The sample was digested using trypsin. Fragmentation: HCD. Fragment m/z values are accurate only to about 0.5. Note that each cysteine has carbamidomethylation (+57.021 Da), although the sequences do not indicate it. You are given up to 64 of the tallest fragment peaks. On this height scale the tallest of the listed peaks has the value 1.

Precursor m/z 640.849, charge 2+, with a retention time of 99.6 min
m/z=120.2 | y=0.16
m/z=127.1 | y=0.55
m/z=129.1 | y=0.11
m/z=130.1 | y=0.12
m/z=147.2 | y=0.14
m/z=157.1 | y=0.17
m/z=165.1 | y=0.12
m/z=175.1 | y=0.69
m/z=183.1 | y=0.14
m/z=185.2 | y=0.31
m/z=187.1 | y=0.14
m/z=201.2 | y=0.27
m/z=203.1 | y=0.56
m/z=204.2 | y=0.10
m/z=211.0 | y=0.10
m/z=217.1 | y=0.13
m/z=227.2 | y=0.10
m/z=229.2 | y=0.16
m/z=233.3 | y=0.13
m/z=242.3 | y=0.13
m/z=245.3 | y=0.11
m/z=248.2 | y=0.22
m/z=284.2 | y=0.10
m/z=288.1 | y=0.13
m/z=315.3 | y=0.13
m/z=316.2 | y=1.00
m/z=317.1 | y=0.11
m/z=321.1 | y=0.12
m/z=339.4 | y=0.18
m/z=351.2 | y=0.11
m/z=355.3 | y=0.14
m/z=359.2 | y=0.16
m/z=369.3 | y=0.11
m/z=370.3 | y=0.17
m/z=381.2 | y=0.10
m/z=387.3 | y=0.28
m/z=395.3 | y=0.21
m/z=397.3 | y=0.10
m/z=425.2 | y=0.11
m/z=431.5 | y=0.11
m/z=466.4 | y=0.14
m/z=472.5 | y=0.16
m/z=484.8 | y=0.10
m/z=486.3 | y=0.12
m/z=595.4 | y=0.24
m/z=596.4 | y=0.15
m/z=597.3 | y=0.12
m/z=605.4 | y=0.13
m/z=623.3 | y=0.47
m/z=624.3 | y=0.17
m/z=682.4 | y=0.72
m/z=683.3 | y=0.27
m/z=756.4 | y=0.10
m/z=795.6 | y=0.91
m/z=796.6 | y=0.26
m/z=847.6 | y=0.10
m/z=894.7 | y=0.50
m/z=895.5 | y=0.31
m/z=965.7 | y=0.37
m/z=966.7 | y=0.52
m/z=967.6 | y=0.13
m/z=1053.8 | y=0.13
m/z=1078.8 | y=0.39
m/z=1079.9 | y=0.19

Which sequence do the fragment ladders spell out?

The 2+ precursor ion, m/z 640.849, has neutral mass 1279.683 Da.

The y series is read from the C-terminus and starts from water plus a proton (19.018):
y1 147.2: +128.2 = K/Q
y2 248.2: +101.0 = T
y3 395.3: +147.1 = F
y4 466.4: +71.1 = A
y5 595.4: +129.0 = E
y6 682.4: +87.0 = S
y7 795.6: +113.2 = L/I
y8 894.7: +99.1 = V
y9 965.7: +71.0 = A
y10 1078.8: +113.1 = L/I
Taking the last y ion from MH+ leaves 201.9 = a gap that may be A + M, or D + S, or T + T (this step gives no order)

Reading from the N-terminal end, the b series starts at a proton (1.007):
b2 203.1: +202.1 = a gap that may be A + M, or D + S, or T + T (this step gives no order)
b3 316.2: +113.1 = L/I
b4 387.3: +71.1 = A
b5 486.3: +99.0 = V

Combined: <gap 202.1>LAVLSEAFT(K/Q). These steps give only the mass of each gap. Read L as L or I.

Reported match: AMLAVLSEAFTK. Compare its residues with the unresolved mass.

202.1: AM, 202.078 by calculation
Its calculated mass is 1279.685 Da, and the precursor gives 1279.683.

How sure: 99%
Fragment assignments:
- Imm-F, 120.2
- y1-H2O, 129.1
- y1, 147.2
- a2, 175.1
- b2-H2O, 185.2
- b2, 203.1
- y2, 248.2
- b3, 316.2
- a4, 359.2
- b4-H2O, 369.3
- b4, 387.3
- y3, 395.3
- y4, 466.4
- b5, 486.3
- y5, 595.4
- y11++, 605.4
- y6, 682.4
- y6 isotope, 683.3
- y7, 795.6
- y7 isotope, 796.6
- y8, 894.7
- y8 isotope, 895.5
- y9, 965.7
- y10, 1078.8
- y10 isotope, 1079.9